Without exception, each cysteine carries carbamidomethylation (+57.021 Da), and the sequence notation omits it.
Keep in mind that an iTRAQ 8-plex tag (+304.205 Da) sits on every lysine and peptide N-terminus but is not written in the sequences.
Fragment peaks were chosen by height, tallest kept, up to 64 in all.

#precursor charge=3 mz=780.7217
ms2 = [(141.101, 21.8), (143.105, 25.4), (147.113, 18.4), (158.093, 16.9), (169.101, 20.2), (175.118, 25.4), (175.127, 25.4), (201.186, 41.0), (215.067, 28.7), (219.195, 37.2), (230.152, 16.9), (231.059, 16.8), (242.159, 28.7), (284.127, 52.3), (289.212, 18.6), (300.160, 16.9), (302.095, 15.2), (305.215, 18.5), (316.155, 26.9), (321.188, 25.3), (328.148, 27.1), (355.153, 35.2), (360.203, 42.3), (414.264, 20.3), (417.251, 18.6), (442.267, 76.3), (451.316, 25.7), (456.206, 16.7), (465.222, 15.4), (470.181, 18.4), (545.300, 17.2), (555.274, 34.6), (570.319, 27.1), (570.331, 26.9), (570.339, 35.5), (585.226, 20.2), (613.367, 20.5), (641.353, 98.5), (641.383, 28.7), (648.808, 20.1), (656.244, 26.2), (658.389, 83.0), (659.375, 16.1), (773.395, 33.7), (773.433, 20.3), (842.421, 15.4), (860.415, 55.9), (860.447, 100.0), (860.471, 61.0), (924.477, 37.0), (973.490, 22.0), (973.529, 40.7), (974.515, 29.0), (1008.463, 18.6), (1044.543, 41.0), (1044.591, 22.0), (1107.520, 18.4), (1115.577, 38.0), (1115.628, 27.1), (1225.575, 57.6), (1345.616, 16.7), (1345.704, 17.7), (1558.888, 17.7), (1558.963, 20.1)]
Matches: {"HQAPADAN(+0.98)DAALSDLQLER": "toss-up, 45%", "HQAPADAN(+0.98)DAAISDLQLER": "toss-up, 45%"}
The sequence fits with Ile and with Leu.
Precursor neutral mass: 2339.143 Da
Peak annotations (first sequence): y1 +R at 175.12; y3 +LE at 417.25; y4 +Q at 545.30; y5 +L at 658.39; y7 +SD at 860.45; y8 +L at 973.53; b1 +H at 442.27; b2 +Q at 570.33; b3^2+ +A at 321.19; b6 +PAD at 924.48; b9 +AN(+0.98)D at 1225.58; b10^2+ +A at 648.81; y1-NH3 at 158.09; y5-NH3 at 641.35; a3 at 613.37; intact tag at 305.22

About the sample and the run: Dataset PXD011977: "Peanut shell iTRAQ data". The specimen is from Arachis hypogaea. The sample: run type: fraction series; material: shell; extract: high-pH reversed-phase peptide fraction; itraq channels: mixed treatment conditions. Peptides were produced with trypsin as the protease. Run on TripleTOF 5600.